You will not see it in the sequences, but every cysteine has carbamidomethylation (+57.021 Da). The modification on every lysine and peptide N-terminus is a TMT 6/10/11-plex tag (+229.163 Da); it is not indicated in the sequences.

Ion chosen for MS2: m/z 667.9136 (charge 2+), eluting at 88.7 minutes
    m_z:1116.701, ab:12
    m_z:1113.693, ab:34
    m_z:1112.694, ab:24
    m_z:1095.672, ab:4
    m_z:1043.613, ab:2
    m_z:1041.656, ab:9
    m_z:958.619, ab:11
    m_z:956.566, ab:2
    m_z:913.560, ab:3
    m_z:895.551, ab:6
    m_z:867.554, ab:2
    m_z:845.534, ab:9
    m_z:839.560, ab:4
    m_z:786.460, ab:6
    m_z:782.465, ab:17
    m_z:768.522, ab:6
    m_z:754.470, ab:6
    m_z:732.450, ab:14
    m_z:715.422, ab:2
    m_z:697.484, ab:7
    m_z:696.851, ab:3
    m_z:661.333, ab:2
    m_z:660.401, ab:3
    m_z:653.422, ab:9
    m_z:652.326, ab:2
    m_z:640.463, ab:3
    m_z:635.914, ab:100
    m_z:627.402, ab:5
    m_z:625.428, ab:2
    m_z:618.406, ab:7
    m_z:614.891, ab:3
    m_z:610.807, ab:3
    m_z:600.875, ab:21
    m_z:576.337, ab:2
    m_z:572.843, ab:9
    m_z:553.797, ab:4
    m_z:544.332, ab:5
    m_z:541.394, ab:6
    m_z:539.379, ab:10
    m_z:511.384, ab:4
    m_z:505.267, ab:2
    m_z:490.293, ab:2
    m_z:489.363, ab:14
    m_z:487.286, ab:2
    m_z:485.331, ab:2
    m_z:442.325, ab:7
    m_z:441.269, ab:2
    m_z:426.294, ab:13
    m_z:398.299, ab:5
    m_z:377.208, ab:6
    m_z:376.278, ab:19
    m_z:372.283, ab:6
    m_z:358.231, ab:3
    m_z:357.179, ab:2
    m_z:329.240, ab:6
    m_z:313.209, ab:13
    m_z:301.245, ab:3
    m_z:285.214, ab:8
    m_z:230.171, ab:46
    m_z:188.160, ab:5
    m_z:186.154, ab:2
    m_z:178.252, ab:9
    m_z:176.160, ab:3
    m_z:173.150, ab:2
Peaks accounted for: y1 +K = 376.278, y2 +L = 489.363, y3 +Q(+0.98) = 618.406, y4 +N = 732.450, y5 +L = 845.534, y6 +I = 958.619, b1 +M(+15.99) = 377.208, b2 +I = 490.293, y4-NH3 = 715.422, b2-CH4SO = 426.294, b3-CH4SO = 539.379, b4-CH4SO = 653.422, b5-CH4SO = 782.465, b6-CH4SO = 895.551, precursor-CH4SO++ = 635.914, tag ion = 230.171
Top hit: M(+15.99)ILNQ(+0.98)LK
Match confidence: 90%
Close rivals: none
Calculated monoisotopic mass: 1333.8045 Da; Precursor error: +6.1 ppm; Matched intensity: 51%; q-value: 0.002; Protein match: Cobalamin B12-binding domain protein (Dhaf_4321, B8FUQ6); Protein positions: 1-7; Species: Desulfitobacterium hafniense

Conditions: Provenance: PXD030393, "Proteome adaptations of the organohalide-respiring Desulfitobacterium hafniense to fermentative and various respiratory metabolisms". organism=Desulfitobacterium hafniense DCB-2. Sample conditions: strain: DCB-2; material: cells; extract: OFF-Gel peptide fraction; fraction: 07. Enzyme used for proteolysis: trypsin. MS2 spectra: HCD, acquired on Orbitrap Fusion Lumos.